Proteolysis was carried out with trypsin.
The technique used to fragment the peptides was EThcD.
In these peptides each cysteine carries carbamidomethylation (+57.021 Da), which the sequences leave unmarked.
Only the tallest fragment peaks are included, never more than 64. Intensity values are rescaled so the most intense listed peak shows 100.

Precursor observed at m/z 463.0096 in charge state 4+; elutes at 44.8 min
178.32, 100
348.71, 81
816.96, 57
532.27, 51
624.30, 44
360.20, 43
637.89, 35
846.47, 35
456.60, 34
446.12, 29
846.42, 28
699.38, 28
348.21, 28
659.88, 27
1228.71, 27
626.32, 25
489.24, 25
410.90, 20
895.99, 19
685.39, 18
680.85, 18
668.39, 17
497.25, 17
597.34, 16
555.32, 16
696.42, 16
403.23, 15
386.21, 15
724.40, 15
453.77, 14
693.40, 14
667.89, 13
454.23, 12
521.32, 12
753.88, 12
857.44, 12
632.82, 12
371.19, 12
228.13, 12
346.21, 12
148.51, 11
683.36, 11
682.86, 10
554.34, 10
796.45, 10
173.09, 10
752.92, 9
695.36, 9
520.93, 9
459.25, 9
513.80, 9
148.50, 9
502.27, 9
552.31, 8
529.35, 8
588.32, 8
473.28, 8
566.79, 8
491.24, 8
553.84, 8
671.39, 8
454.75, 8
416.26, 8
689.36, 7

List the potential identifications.
AEKGEDPIKEHLLLTR
Confidence in the match: confident

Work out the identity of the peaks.
a2 = 173.09; c3 = 346.21; c4 = 403.23; c5 = 532.27; z9(2+) = 553.84; z9(2+) M+1 = 554.34; c11(2+) = 626.32; z11(2+) = 659.88; y11(2+) = 667.89; y11(2+) M+1 = 668.39; c12(2+) = 682.86; c12(2+) M+1 = 683.36; z12(2+) = 724.40; z13(2+) = 752.92; z14(2+) = 816.96; c15(2+) = 846.47; c8 = 857.44

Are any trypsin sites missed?
2 missed: after K3 and K9.